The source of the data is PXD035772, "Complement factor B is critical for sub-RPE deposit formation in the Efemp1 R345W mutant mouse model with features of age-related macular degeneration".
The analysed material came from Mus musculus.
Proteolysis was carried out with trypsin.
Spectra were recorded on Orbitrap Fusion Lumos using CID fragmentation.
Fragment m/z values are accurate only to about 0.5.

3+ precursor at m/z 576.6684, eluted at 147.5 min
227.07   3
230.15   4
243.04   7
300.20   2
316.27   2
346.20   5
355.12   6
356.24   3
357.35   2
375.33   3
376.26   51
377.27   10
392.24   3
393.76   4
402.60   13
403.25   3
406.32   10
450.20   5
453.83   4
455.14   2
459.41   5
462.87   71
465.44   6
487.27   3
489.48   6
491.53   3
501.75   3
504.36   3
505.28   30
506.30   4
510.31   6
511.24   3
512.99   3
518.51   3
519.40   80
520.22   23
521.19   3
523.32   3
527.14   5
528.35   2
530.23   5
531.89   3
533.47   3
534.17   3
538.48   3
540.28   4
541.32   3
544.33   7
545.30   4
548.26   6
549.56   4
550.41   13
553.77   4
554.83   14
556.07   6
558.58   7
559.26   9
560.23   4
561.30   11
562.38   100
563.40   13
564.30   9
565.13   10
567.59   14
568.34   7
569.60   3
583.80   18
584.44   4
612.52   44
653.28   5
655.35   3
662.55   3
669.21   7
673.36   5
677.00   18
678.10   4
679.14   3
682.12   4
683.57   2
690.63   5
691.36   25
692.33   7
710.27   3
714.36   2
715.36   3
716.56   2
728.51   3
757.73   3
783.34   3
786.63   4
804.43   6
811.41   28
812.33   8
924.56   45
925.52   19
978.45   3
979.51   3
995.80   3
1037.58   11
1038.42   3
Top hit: [TMT6plex]-PQNLEILEGEK[TMT6plex], 99%
PTMs: a TMT 6/10/11-plex tag on the N-terminus and a TMT 6/10/11-plex tag on K11
Elemental formula: C71[13C]8H132N16[15N]2O24
Calculated monoisotopic mass: 1726.9871 Da
Error: -2.2 ppm
Intensity explained: 64%
Cleavages seen: 6 of 10
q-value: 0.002
From protein: Titin (Ttn, A2ASS6)
Protein positions: 14347-14357
Neutral mass: 1726.983 Da
Order not shown by the fragments: P1-E5
Peaks accounted for:
* 376.26 = y1
* 377.27 = y1 iso1
* 402.60 = y5^2
* 406.32 = b5^2
* 462.87 = b6^2
* 487.27 = y2-18
* 505.28 = y2
* 506.30 = y2 iso1
* 519.40 = b7^2
* 544.33 = y3-18
* 562.38 = y3
* 563.40 = y3 iso1
* 583.80 = b8^2
* 612.52 = b9^2
* 673.36 = y4-18
* 677.00 = b10^2
* 691.36 = y4
* 692.33 = y4 iso1
* 804.43 = y5
* 811.41 = b5
* 812.33 = b5 iso1
* 924.56 = b6
* 925.52 = b6 iso1
* 1037.58 = b7
* 1038.42 = b7 iso1